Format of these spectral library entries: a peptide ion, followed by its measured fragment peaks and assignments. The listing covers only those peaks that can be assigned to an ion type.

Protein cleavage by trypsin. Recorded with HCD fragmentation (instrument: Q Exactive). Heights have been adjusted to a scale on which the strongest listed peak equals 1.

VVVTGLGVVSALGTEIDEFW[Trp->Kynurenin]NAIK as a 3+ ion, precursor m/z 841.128
199.14|1.00 "b2";
1026.49|0.54 "y8";
1139.57|0.36 "y9";
1426.69|0.36 "y12";
626.39|0.28 "b7";
725.46|0.27 "b8";
428.25|0.26 "y4-NH3";
782.42|0.25 "y6";
445.28|0.21 "y4";
298.21|0.19 "b3";
911.46|0.18 "y7";
635.35|0.16 "y5";
240.13|0.16 "internal VTG-H2O";
201.12|0.16 "internal VT";
1269.62|0.15 "y10 isotope";
1408.67|0.14 "y12-H2O";
371.23|0.13 "internal VTGL";
260.20|0.13 "y2";
1268.61|0.12 "y10";
258.14|0.12 "internal VTG";
357.21|0.11 "internal VVTG";
245.08|0.11 "internal DE";
231.10|0.11 "internal TE";
272.16|0.11 "internal TGL";
331.23|0.11 "y3";
824.52|0.10 "b9"
Confidence: probable

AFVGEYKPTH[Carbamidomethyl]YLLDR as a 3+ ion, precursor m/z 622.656
129.10|1.00 "internal VG-CO";
191.12|0.86 "a2";
1071.56|0.81 "y8";
219.11|0.60 "b2";
136.08|0.54 "imm(Y)";
175.12|0.49 "y1";
292.16|0.40 "internal YK";
774.89|0.32 "y12 2+";
679.38|0.32 "y5";
286.14|0.29 "internal VGE";
536.28|0.26 "y8 2+";
746.38|0.21 "y11 2+";
516.31|0.19 "y4";
219.15|0.17 "internal FV-CO";
600.33|0.15 "y9 2+";
824.43|0.12 "y13 2+";
681.86|0.12 "y10 2+";
157.10|0.10 "internal VG";
421.21|0.10 "internal EYK";
247.14|0.10 "internal FV";
516.93|0.10 "y12 3+";
187.07|0.09 "internal GE";
873.45|0.09 "y6";
437.23|0.08 "y6 2+"
Confidence: probable

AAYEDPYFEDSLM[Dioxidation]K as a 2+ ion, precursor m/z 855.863
136.08|1.00 "imm(Y)";
1161.51|0.49 "y9";
408.14|0.23 "internal YED";
293.11|0.20 "y2-NH3";
901.39|0.17 "y7";
510.26|0.14 "y4";
261.12|0.14 "internal PY";
1276.54|0.14 "y10";
310.14|0.13 "y2";
754.33|0.13 "y6";
625.28|0.13 "y5";
306.14|0.12 "b3";
233.13|0.09 "internal PY-CO";
207.11|0.08 "internal AY-CO";
1064.46|0.08 "y8";
652.26|0.07 "internal PYFED";
1405.58|0.06 "y11";
235.11|0.06 "internal AY";
147.11|0.05 "y1";
143.08|0.05 "b2";
129.10|0.05 "y1-H2O";
120.08|0.05 "imm(F)";
581.26|0.05 "y9 2+";
479.18|0.04 "internal AYED";
537.23|0.04 "internal PYFE";
364.15|0.04 "internal AYE";
423.23|0.04 "y3";
376.15|0.04 "internal DPY";
408.19|0.03 "internal PYF";
736.32|0.03 "y6-H2O";
435.19|0.03 "b4";
1143.50|0.03 "y9-H2O"
Confidence: probable

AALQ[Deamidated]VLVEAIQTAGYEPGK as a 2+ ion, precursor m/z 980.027
301.19|1.00 "y3";
484.28|0.36 "b5";
385.21|0.34 "b4";
412.22|0.21 "y4-H2O";
256.16|0.20 "b3";
1264.62|0.19 "y12 isotope";
597.36|0.19 "b6";
243.13|0.19 "internal LQ[Deamidated]";
342.20|0.19 "internal LQ[Deamidated]V";
1263.62|0.19 "y12";
650.32|0.18 "y6";
1363.69|0.17 "y13 isotope";
822.40|0.16 "y8";
413.24|0.16 "internal ALQ[Deamidated]V";
1362.69|0.15 "y13";
204.13|0.15 "y2";
1476.77|0.15 "y14 isotope";
1134.58|0.14 "y11";
721.35|0.13 "y7";
1063.54|0.13 "y10";
430.23|0.13 "y4";
1475.77|0.11 "y14";
456.28|0.11 "a5";
950.46|0.11 "y9";
314.17|0.10 "internal ALQ[Deamidated]";
896.51|0.10 "b9";
933.43|0.09 "y9-NH3";
357.21|0.08 "a4";
696.43|0.08 "b7";
300.15|0.07 "internal VEA";
242.15|0.07 "internal IQ";
185.13|0.07 "internal AL";
825.47|0.07 "b8";
283.18|0.07 "y3-H2O";
147.11|0.07 "y1";
466.26|0.07 "b5-H2O"
Confidence: confident